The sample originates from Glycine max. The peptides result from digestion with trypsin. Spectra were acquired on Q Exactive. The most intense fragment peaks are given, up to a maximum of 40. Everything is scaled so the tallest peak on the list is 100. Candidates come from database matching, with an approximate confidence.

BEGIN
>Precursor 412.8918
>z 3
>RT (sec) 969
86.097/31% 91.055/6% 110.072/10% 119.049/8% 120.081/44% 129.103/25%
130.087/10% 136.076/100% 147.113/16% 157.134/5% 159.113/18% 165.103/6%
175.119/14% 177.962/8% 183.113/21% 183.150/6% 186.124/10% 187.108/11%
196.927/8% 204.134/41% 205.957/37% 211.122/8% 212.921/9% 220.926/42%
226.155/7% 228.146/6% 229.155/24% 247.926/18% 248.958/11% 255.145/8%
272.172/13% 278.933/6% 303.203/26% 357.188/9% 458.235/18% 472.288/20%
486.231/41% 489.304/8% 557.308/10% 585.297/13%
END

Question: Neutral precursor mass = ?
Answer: The expression (m/z − 1.00728) × 3 evaluates to 1235.654 Da.

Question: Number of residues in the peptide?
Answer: It contains 11 residues.

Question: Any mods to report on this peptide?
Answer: No modifications to list.

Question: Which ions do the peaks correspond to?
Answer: 147.113 [y1] | 204.134 [y2] | 303.203 [y3] | 489.304 [y5] | 228.146 [b2] | 357.188 [b3] | 486.231 [b4] | 585.297 [b5] | 129.103 [y1-H2O] | 130.087 [y1-NH3] | 186.124 [y2-H2O] | 187.108 [y2-NH3] | 211.122 [b2-NH3] | 458.235 [a4] | 557.308 [a5] | 136.076 [Y immonium]

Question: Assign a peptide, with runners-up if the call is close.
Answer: AREEVYSVVGK, 99%

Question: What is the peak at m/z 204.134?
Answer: The identity of the m/z 204.134 peak is y2: the last 2 residues (GK), charge 1+.